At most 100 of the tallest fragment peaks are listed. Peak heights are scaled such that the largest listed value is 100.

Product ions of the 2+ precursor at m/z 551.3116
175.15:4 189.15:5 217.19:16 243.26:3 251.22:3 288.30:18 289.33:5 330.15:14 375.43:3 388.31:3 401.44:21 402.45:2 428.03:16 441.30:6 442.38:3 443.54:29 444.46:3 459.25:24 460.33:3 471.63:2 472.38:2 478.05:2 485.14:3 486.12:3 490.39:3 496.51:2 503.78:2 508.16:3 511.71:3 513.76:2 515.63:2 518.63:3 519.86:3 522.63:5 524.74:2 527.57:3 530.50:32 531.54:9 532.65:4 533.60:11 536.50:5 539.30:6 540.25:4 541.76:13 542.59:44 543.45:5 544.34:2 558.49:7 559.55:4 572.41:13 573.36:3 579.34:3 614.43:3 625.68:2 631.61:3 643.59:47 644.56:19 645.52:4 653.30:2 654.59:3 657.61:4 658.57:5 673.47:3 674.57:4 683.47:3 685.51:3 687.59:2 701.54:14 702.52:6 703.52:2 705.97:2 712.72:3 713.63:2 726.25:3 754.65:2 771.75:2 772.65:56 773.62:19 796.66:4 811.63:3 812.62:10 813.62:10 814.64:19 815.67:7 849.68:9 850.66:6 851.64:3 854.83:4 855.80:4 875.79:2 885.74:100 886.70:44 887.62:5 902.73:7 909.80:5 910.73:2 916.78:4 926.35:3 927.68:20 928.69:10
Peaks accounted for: {"288.30": "y2+", "401.44": "y3+", "530.50": "y4+", "643.59": "y5+", "772.65": "y6+", "885.74": "y7+", "443.54": "y7++", "217.19": "b2+", "459.25": "b4+", "572.41": "b5+", "701.54": "b6+", "814.64": "b7+", "927.68": "b8+", "683.47": "b6-H2O+", "796.66": "b7-H2O+", "542.59": "p-H2O++", "402.45": "y3+ 13C", "460.33": "b4+ 13C", "531.54": "y4+ 13C", "573.36": "b5+ 13C", "644.56": "y5+ 13C", "702.52": "b6+ 13C", "773.62": "y6+ 13C", "815.67": "b7+ 13C", "886.70": "y7+ 13C", "928.69": "b8+ 13C"}
Putative peptide: SELELELLR
Confidence: 0.99
Precursor error: +0.8 ppm
Backbone bonds with an ion: 7 of 8
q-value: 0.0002
Observed mass: 1100.609 Da

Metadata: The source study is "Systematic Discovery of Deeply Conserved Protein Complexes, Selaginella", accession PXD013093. The specimen is from Selaginella moellendorffii. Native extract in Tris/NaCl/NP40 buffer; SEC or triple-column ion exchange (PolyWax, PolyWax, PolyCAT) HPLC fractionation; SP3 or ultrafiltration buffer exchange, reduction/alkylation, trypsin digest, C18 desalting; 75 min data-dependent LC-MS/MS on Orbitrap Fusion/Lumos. The sample: run type: fraction series; material: green tissue; extract: native protein extract, size exclusion chromatography; fraction: SEC fraction 23. Protease for the digest: trypsin. Spectrometer: Orbitrap Fusion Lumos. Fragment tolerance: 0.5 m/z.